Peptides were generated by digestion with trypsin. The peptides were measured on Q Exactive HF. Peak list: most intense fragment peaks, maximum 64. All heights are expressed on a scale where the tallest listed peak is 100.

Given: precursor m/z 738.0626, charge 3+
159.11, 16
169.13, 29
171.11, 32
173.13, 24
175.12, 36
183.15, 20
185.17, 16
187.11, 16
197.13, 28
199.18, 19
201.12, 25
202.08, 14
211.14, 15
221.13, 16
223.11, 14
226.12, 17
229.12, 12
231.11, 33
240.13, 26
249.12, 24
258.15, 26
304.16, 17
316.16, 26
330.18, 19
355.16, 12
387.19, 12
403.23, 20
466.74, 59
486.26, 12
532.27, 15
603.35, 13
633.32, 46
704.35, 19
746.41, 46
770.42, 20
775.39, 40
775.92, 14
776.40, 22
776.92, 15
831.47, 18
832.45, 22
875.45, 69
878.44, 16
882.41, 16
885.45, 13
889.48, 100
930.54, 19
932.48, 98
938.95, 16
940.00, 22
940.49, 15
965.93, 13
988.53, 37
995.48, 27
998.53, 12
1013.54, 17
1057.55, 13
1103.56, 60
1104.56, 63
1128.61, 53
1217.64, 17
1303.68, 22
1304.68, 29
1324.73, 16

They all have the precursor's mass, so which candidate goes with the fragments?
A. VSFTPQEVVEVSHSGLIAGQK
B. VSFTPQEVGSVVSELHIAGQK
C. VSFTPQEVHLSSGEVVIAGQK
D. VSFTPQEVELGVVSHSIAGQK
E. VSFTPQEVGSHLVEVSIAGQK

E
Matched b and y ions per candidate: 8 for A, 8 for B, 8 for C, 9 for D and 11 for E.

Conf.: 90%
Assignments: {"y17 2+": 889.48, "b18-NH3 2+": 932.48, "b12-NH3 2+": 633.32, "y2-NH3": 258.15, "y18 2+": 940.00, "y16-NH3 2+": 832.45, "y4": 403.23, "y9": 930.54, "y8": 831.47, "y19 2+": 1013.54, "y13": 1324.73, "a2": 159.11, "b2": 187.11, "b5": 532.27, "y15 2+": 776.92, "y6": 603.35, "int. PQE": 355.16}
Probable co-eluting peptide: VASLDIELTVEER [z=2] - b2 171.11, y1 175.12, y2 304.16, b5 486.26, y6 746.41, y7 875.45, y8 988.53, y9 1103.56, y11 1303.68